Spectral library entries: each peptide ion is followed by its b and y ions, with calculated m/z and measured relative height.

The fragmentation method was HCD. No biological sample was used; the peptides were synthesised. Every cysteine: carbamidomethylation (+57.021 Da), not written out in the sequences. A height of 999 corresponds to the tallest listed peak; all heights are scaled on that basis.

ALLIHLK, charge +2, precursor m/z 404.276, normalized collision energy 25
147.113   40 <y1>
185.128   410 <b2>
260.197   60 <y2>
298.213   70 <b3>
312.216   170 <y5 2+>
368.758   190 <y6 2+>
397.256   200 <y3>
510.340   350 <y4>
548.355   20 <b5>
623.424   999 <y5>
661.440   10 <b6>
736.508   50 <y6>

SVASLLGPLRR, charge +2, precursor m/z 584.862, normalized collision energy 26
175.119   999 <y1>
187.108   350 <b2>
258.145   110 <b3>
299.693   80 <y5 2+>
345.177   150 <b4>
412.777   110 <y7 2+>
456.293   110 <y8 2+>
458.261   260 <b5>
491.811   390 <y9 2+>
541.357   280 <y4>
598.378   649 <y5>
711.462   170 <y6>
994.604   799 <b10>

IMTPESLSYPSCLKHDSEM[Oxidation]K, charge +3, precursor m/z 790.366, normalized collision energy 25
245.132   481 <b2>
294.148   37 <y2>
346.180   333 <b3>
510.223   37 <y4>
625.250   12 <y5>
659.307   25 <b6>
674.305   74 <y11 2+>
755.837   49 <y12 2+>
762.309   37 <y6>
772.391   86 <b7>
799.353   148 <y13 2+>
855.895   62 <y14 2+>
899.411   173 <y15 2+>
963.932   111 <y16 2+>
1012.459   999 <y17 2+>
1062.982   481 <y18 2+>
1128.503   74 <y19 2+>
1347.603   62 <y11>